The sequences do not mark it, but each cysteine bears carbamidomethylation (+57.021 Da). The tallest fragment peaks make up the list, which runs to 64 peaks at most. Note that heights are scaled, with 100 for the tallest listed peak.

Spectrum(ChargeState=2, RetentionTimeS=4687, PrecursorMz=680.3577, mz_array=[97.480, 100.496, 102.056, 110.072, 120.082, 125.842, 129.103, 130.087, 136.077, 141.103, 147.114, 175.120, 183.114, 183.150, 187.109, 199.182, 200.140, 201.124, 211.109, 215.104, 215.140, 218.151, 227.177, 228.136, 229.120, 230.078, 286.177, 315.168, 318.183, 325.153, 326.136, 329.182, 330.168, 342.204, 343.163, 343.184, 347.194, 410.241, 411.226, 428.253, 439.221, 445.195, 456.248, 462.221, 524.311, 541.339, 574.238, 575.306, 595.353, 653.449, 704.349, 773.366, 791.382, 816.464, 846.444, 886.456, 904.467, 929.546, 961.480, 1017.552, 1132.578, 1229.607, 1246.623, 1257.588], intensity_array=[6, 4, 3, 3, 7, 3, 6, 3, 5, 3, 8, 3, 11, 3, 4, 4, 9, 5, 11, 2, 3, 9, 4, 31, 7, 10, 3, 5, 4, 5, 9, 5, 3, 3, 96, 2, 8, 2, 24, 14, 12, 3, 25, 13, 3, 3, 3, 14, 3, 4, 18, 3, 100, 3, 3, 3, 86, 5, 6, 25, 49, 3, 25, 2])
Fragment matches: 147.11 y1 | 347.19 y3 | 462.22 y4 | 575.31 y5 | 704.35 y6 | 791.38 y7 | 904.47 y8 | 1017.55 y9 | 1132.58 y10 | 1246.62 y11 | 228.14 b2 | 343.16 b3 | 456.25 b4 | 129.10 y1-H2O | 130.09 y1-NH3 | 329.18 y3-H2O | 330.17 y3-NH3 | 445.20 y4-NH3 | 773.37 y7-H2O | 886.46 y8-H2O | 1229.61 y11-NH3 | 211.11 b2-NH3 | 325.15 b3-H2O | 326.14 b3-NH3 | 439.22 b4-NH3 | 200.14 a2 | 315.17 a3 | 428.25 a4 | 183.11 internal LS-H2O | 199.18 internal LL-CO | 201.12 internal LS | 227.18 internal LL | 229.12 internal DL | 230.08 internal ND | 342.20 internal DLL | 102.06 imm E
Sequence: INDLLSELDAEK
Posterior probability: 0.85
Lower-ranked matches: INDLLSELDEAK (0.15)
The order of two neighbouring residues is in doubt.
Theoretical neutral mass: 1358.6929 Da; Matched intensity: 83%; Order not fixed by the main ion series: A10-E11

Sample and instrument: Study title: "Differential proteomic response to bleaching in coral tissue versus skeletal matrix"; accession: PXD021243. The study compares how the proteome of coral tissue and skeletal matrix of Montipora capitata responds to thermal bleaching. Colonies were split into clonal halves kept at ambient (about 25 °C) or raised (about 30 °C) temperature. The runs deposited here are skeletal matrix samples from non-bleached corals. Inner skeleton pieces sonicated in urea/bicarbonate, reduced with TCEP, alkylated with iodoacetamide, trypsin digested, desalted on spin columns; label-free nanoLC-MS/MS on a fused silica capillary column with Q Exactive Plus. Sample details: organism: Montipora capitata; material: skeletal matrix; treatment: non-bleached. The proteins had been digested by trypsin. Fragmented by HCD.